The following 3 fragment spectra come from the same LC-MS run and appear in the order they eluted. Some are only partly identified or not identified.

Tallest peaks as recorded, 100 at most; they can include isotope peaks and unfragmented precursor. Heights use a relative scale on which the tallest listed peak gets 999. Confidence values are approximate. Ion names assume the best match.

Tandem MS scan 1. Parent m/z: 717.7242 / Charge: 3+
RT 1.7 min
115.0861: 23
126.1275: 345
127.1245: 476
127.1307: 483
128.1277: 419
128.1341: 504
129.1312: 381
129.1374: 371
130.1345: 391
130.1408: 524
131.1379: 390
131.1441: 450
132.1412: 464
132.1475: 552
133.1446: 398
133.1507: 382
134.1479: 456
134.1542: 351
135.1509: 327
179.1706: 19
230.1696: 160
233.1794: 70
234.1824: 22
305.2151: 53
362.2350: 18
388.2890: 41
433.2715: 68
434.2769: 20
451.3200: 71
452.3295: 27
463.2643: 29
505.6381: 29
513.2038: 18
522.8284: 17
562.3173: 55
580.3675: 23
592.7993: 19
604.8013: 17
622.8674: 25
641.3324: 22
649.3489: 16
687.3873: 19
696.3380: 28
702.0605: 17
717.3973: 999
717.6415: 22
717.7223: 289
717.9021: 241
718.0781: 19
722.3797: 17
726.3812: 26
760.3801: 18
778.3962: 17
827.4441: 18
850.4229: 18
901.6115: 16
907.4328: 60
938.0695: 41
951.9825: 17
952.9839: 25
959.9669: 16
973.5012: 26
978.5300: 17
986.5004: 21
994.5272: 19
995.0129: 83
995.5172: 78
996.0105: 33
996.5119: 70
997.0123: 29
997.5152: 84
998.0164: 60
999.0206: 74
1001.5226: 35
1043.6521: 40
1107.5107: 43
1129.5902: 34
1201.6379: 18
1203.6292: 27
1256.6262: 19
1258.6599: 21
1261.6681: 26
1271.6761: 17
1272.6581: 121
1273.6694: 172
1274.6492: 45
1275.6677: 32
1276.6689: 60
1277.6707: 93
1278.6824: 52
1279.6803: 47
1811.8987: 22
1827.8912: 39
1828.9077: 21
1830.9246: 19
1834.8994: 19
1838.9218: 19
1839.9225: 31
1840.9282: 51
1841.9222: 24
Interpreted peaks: reporter ion at 126.1275, reporter ion at 127.1245, reporter ion at 127.1307, reporter ion at 128.1277, reporter ion at 128.1341, reporter ion at 129.1312, reporter ion at 129.1374, reporter ion at 130.1345, reporter ion at 130.1408, reporter ion at 131.1379, reporter ion at 131.1441, reporter ion at 132.1412, reporter ion at 132.1475, reporter ion at 133.1446, reporter ion at 133.1507, reporter ion at 134.1479, reporter ion at 134.1542, reporter ion at 135.1509, tag ion at 305.2151, b1 at 362.2350, y1 at 451.3200, b4 at 649.3489, b5-18 at 760.3801, b5 at 778.3962, b10^2+ at 850.4229, b6 at 907.4328, y3 at 1043.6521, b8 at 1107.5107
Proposed sequence: (tmtpro)-GEGTEEAEC(cam)K(tmtpro)K(tmtpro) at M+1, probability 0.65
Observed mass: 2150.151 Da (M+1 peak)

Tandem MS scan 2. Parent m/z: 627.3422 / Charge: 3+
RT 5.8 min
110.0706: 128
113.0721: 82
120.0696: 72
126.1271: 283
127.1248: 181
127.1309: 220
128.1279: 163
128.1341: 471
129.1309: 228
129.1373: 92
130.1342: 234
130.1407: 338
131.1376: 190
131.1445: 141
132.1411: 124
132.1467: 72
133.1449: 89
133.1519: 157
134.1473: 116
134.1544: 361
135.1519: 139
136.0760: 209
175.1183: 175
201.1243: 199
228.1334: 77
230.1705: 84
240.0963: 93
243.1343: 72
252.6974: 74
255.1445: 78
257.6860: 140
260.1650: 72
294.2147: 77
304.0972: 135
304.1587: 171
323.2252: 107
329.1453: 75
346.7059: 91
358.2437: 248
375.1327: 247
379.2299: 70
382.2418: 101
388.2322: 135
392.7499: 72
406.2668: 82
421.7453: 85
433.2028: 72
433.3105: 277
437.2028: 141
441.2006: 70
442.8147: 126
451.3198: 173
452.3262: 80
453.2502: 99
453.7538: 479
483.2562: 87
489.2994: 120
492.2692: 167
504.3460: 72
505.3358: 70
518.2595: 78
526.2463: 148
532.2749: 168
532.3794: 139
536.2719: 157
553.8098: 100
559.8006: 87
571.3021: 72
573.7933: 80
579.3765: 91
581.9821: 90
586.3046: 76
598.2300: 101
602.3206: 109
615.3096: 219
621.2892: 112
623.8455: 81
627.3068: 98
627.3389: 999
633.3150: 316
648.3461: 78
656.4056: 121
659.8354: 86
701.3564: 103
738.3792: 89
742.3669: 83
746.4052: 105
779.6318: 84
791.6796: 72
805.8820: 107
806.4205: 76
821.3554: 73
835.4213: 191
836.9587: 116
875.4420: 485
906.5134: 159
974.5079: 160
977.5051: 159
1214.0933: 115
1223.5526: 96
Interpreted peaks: reporter ion at 126.1271, reporter ion at 127.1248, reporter ion at 127.1309, reporter ion at 128.1279, reporter ion at 128.1341, reporter ion at 129.1309, reporter ion at 129.1373, reporter ion at 130.1342, reporter ion at 130.1407, reporter ion at 131.1376, reporter ion at 131.1445, reporter ion at 132.1411, reporter ion at 132.1467, reporter ion at 133.1449, reporter ion at 133.1519, reporter ion at 134.1473, reporter ion at 134.1544, reporter ion at 135.1519, y1 at 175.1183, int(VAG) at 228.1334, b2-18^2+ at 257.6860, int(GMD) at 304.0972, y2 at 304.1587, int(AGMD) at 375.1327, y3 at 433.2028, b6^2+ at 453.7538, y4 at 532.2749, b2 at 532.3794, y9-18^2+ at 536.2719, y5-18 at 615.3096, precursor^3+ at 627.3389, y5 at 633.3150, y6 at 746.4052, y7 at 875.4420, b6 at 906.5134, y8 at 974.5079
Proposed sequence: K(tmtpro)VAGMDVELTVEER, probability 0.75; else (tmtpro)-KVAGMDVELTVEER, probability 0.20
Protein: 14-3-3 protein epsilon (YWHAE, P62258) | Observed mass: 1879.005 Da

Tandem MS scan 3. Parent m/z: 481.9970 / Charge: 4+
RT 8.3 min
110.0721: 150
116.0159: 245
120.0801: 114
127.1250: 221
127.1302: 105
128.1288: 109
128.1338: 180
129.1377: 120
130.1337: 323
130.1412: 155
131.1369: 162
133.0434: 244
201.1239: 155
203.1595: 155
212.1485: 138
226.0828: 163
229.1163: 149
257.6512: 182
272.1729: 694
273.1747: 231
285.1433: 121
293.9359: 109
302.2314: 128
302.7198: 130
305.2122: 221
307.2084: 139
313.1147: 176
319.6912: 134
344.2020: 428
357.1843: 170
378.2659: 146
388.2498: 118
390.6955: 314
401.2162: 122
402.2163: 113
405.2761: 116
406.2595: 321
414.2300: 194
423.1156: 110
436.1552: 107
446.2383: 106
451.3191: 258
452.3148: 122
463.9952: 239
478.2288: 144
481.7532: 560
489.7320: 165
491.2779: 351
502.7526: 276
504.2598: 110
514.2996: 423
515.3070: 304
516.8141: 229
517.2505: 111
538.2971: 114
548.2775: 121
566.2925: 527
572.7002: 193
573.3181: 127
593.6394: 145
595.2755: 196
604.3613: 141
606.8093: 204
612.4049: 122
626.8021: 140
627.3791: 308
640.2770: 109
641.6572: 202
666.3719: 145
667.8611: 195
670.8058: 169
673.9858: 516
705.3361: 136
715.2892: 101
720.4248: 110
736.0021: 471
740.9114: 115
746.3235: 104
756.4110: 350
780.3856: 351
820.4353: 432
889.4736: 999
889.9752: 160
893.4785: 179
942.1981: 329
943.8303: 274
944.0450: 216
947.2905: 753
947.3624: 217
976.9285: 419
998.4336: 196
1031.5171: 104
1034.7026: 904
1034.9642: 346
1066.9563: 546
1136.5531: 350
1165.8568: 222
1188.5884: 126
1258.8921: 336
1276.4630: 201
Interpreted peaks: reporter ion at 127.1250, reporter ion at 127.1302, reporter ion at 128.1288, reporter ion at 128.1338, reporter ion at 129.1377, reporter ion at 130.1337, reporter ion at 130.1412, reporter ion at 131.1369, Imm-C(cam) at 133.0434, y4^2+ at 257.6512, y2 at 272.1729, y2 isotope at 273.1747, tag ion at 305.2122, a1 at 378.2659, y3 at 401.2162, b1 at 406.2595, y4 at 514.2996, y4 isotope at 515.3070, a2 at 538.2971, b2-18 at 548.2775, b2 at 566.2925, y5 at 627.3791, precursor^3+ at 641.6572, b4 at 780.3856, b5 at 893.4785, b7 at 1136.5531
Proposed sequence: (tmtpro)-TC(cam)VDINEC(cam)LLEPR at M+2, probability 0.99
Modifications: a TMTpro tag on the N-terminus, carbamidomethylation on C2 and carbamidomethylation on C8 | Explained intensity: 27% | Protein: Fibrillin-1 (FBN1, P35555) | Observed mass: 1923.959 Da (M+2 peak)

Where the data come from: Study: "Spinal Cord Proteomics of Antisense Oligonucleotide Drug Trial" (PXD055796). The sample derives from Homo sapiens. Recorded for this sample: run type: fraction series; material: spinal cord tissue; extract: high-pH reversed-phase peptide fraction; fraction: 57. Peptides were produced with trypsin as the protease. The spectra come from Orbitrap Astral, and fragmentation was by HCD.